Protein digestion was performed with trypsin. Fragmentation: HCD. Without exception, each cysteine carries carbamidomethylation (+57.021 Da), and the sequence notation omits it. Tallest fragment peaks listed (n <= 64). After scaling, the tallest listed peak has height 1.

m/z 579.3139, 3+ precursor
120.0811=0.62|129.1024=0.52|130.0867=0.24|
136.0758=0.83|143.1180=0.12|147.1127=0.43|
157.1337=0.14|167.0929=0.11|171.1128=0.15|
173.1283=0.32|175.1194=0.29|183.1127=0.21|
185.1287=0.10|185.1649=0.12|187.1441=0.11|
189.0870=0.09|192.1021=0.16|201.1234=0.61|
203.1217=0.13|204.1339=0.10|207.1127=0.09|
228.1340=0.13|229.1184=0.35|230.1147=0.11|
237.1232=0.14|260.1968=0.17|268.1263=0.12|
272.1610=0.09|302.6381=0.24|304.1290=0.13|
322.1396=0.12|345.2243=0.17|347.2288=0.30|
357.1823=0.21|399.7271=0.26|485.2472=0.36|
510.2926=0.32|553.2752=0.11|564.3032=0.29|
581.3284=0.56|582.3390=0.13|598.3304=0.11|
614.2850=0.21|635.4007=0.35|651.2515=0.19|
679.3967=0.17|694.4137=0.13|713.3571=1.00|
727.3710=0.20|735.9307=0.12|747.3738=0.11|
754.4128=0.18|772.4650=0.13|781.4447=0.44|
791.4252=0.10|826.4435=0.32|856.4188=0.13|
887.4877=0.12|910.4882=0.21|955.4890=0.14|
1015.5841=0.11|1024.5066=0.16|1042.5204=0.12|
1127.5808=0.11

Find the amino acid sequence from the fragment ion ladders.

Precursor (3+) at m/z 579.3139: neutral mass 1734.920 Da.

From the C-terminus, the y series, with water plus one proton (19.018) as its origin:
y1 147.1127: +128.0949 = K
y2 260.1968: +113.0841 = L/I
y3 347.2288: +87.0320 = S
y4 510.2926: +163.0638 = Y
y5 581.3284: +71.0358 = A
y6 694.4137: +113.0853 = L/I
y7 781.4447: +87.0310 = S
y8 910.4882: +129.0435 = E
The last y ion falls 825.44 short of MH+, which corresponds to a gap (residues unknown)

b series read N-terminus first; origin at a proton (1.007):
b2 229.1184: +228.1111 = perhaps D + L/I, or E + V, or M + P (order unknown)
b? 598.3304: +369.2120 = a gap (residues unknown)
b? 713.3571: +115.0267 = D
b? 826.4435: +113.0864 = L/I
b? 955.4890: +129.0455 = E
b? 1042.5204: +87.0314 = S

So far the sequence reads [228.1111 Da][369.2120 Da]DLESLAYSLK, with masses in place of the unread parts. L is written for L/I.

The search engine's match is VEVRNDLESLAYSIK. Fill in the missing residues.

Gap 228.1111 -> VE (228.111)
Gap 369.2120 -> VRN (369.212)
Its calculated mass is 1734.915 Da, and the precursor gives 1734.920.

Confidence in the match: confident, 99%
Fragment ions: [(129.1024, "y1-H2O"), (130.0867, "y1-NH3"), (136.0758, "Imm-Y"), (147.1127, "y1"), (157.1337, "internal-LA-CO"), (185.1287, "internal-LA"), (201.1234, "a2"), (229.1184, "b2"), (260.1968, "y2"), (272.1610, "internal-SLA"), (304.1290, "internal-AYS-H2O"), (322.1396, "internal-AYS"), (347.2288, "y3"), (357.1823, "b6²⁺"), (485.2472, "internal-VRND"), (510.2926, "y4"), (564.3032, "y5-NH3"), (581.3284, "y5"), (598.3304, "b5"), (694.4137, "y6"), (713.3571, "b6"), (754.4128, "y13²⁺"), (781.4447, "y7"), (826.4435, "b7"), (910.4882, "y8"), (955.4890, "b8"), (1024.5066, "b9-H2O"), (1042.5204, "b9")]